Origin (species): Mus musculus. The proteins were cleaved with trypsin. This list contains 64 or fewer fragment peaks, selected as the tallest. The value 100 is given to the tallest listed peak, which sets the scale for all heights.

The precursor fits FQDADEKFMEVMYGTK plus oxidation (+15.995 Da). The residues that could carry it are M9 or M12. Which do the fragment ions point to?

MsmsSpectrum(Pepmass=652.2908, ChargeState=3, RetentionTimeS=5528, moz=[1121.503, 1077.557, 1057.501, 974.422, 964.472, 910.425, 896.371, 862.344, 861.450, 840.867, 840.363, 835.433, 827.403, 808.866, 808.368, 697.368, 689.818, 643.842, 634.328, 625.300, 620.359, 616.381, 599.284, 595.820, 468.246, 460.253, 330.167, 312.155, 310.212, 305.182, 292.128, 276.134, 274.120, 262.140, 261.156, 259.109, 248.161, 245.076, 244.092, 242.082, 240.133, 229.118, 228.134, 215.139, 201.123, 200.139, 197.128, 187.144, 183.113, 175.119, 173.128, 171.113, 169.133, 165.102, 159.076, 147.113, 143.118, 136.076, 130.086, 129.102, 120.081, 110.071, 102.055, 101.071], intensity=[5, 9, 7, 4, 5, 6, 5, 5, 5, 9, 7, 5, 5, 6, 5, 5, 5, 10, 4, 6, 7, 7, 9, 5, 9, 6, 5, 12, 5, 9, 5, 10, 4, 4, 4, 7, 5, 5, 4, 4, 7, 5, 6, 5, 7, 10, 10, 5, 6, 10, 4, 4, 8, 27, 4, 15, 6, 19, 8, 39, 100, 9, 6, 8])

The fragment evidence, y5 at 599.284 and y7 at 827.403, agrees with M9 but not with M12. The site is M9, and the peptide is written FQDADEKFM[+15.9949]EVMYGTK.

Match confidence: firm
Annotated peaks: 120.081 [imm F] | 129.102 [y1-H2O] | 136.076 [imm Y] | 147.113 [y1] | 276.134 [b2] | 305.182 [y3] | 468.246 [y4] | 840.867 [y14^2 M+1] | 599.284 [y5] | 130.086 [y1-NH3] | 101.071 [imm Q] | 840.363 [y14^2] | 1057.501 [y9-CH4SO] | 259.109 [b2-NH3] | 102.055 [imm E] | 808.866 [y14-CH4SO^2 M+1] | 625.300 [y10^2] | 808.368 [y14-CH4SO^2] | 827.403 [y7] | 1121.503 [y9] | 689.818 [y11^2] | 248.161 [y2] | 896.371 [b15-NH3^2] | 974.422 [y8]